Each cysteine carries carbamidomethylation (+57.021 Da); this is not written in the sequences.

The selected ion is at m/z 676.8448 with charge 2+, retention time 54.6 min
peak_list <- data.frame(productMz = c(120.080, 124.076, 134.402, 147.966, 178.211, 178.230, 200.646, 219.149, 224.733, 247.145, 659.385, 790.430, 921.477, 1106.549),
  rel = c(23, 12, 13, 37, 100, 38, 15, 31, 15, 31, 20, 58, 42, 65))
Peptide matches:
1. FVGQMMEIK[GG]R (90%)
Formula: C58H97N17O16S2 | Calculated mass: 1351.6741 Da | Precursor error: +0.7 ppm | Explained intensity: 54% | Source protein: Protein BEX4 (BEX4, Q9NWD9)
Identified fragments:
- imm F, 120.080
- a2, 219.149
- b2, 247.145
- y4, 659.385
- y5, 790.430
- y6, 921.477
- y8, 1106.549

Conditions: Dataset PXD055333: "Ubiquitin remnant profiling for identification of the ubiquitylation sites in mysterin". The sample was taken from Homo sapiens. Conditions of this sample: strain: HEK293T; material: cells; genotype: mysterin RING finger and RZ finger mutant (H4014N/H4509A) overexpression; extract: K-ε-GG ubiquitin remnant peptide enrichment. Proteolysis was carried out with trypsin. How were the spectra acquired? On Orbitrap Fusion Lumos, using HCD.